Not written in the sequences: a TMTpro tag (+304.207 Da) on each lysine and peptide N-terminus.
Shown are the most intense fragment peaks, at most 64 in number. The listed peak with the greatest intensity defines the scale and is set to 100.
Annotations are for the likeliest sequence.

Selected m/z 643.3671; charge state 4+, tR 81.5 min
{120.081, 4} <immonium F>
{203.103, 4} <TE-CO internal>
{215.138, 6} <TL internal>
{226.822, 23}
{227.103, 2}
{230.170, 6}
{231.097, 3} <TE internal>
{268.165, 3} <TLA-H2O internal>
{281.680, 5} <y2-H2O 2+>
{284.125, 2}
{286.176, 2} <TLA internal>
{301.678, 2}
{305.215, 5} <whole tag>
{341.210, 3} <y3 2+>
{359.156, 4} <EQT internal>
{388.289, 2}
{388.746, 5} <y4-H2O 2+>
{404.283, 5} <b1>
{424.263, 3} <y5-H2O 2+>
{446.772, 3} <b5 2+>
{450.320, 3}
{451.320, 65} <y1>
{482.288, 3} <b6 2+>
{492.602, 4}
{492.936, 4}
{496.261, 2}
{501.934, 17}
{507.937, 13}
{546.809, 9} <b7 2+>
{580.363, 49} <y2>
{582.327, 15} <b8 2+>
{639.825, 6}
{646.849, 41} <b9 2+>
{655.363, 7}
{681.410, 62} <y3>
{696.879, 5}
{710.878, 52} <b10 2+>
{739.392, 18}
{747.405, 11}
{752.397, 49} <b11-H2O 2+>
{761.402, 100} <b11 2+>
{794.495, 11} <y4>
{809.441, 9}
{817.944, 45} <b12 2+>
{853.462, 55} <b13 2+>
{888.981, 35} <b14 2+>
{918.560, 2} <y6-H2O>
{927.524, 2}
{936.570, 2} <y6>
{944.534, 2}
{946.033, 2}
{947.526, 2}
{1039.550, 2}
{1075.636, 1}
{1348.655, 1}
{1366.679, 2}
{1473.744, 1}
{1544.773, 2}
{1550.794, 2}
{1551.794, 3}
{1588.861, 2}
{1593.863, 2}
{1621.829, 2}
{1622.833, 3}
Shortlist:
* VFANRAEAEQTLAALTEK (near certain)
Calculated monoisotopic mass: 2569.4361 Da
Share of listed intensity explained: 80%
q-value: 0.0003
Observed mass: 2569.439 Da
Order not fixed by the main ion series: F2-R5

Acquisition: The proteins were cleaved with trypsin. These spectra were measured on Orbitrap Fusion Lumos.